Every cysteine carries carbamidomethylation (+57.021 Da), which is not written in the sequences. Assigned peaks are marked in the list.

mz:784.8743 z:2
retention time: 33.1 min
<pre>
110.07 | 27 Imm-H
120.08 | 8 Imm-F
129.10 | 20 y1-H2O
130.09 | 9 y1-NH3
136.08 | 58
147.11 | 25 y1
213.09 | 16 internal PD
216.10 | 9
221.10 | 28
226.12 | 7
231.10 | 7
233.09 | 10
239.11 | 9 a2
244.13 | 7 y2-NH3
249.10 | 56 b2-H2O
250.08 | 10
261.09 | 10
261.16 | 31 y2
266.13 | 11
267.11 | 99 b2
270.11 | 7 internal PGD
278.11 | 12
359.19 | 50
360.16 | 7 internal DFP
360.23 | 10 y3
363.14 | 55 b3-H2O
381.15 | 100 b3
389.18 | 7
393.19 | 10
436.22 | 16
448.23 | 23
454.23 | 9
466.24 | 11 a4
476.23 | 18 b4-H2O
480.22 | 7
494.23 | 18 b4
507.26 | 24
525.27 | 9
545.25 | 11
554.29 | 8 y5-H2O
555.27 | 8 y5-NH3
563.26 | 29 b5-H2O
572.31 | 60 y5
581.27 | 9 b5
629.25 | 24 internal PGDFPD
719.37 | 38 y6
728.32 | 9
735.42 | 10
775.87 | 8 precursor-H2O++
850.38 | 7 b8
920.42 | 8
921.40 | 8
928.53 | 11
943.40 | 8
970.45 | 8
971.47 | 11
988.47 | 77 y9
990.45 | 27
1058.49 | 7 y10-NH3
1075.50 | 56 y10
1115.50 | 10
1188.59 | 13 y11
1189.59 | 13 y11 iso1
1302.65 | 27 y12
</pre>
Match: EHNISPGDFPDVNK
Estimated probability: 99%
Elemental formula: C68H101N19O24
Monoisotopic mass: 1567.7267 Da
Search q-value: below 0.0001
Observed mass: 1567.734 Da
Order not fixed by the main ion series: E1-H2, P6-D8, P10-D11

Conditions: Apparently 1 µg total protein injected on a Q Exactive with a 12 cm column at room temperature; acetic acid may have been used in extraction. Cleavage enzyme: trypsin. Method used for fragmentation: HCD.